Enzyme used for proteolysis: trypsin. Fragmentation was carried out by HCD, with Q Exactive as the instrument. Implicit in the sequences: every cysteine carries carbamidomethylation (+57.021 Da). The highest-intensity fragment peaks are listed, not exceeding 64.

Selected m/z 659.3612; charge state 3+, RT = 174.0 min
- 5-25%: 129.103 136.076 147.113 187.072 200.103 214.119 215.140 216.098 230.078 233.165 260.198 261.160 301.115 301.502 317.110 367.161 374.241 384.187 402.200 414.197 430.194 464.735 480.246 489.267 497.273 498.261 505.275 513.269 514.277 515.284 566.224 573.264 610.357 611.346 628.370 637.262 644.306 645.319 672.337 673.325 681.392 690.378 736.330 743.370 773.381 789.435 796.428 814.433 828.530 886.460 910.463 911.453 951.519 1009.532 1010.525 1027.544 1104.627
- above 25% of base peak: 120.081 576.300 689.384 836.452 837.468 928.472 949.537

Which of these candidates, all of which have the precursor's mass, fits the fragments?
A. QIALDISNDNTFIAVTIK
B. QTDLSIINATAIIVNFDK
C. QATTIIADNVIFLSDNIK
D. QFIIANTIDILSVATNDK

C, that is, QATTIIADNVIFLSDNIK. Matched b and y fragment ions: 2 for A, 1 for B, 15 for C and 1 for D.

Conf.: very strong
Fragment matches: 120.081 (immonium F) | 129.103 (y1-H2O) | 147.113 (y1) | 187.072 (internal AD) | 200.103 (b2) | 214.119 (internal NV) | 215.140 (internal TI) | 230.078 (internal DN) | 233.165 (internal IF-CO) | 260.198 (y2) | 261.160 (internal IF) | 301.115 (internal ADN) | 317.110 (internal SDN) | 374.241 (y3) | 384.187 (b4-H2O) | 402.200 (b4) | 414.197 (internal IADN) | 430.194 (internal LSDN) | 489.267 (y4) | 497.273 (b5-H2O) | 498.261 (b5-NH3) | 515.284 (b5) | 576.300 (y5) | 610.357 (b6-H2O) | 611.346 (b6-NH3) | 628.370 (b6) | 681.392 (b7-H2O) | 689.384 (y6) | 796.428 (b8-H2O) | 814.433 (b8) | 836.452 (y7) | 910.463 (b9-H2O) | 911.453 (b9-NH3) | 928.472 (b9) | 949.537 (y8) | 1009.532 (b10-H2O) | 1010.525 (b10-NH3) | 1027.544 (b10)
Probably mixed in: QMAEIAVNAVLTVADM(ox)ER, 3+, precursor 659.66. Ions: 566.224 (y4) | 637.262 (y5) | 644.306 (b6) | 736.330 (y6)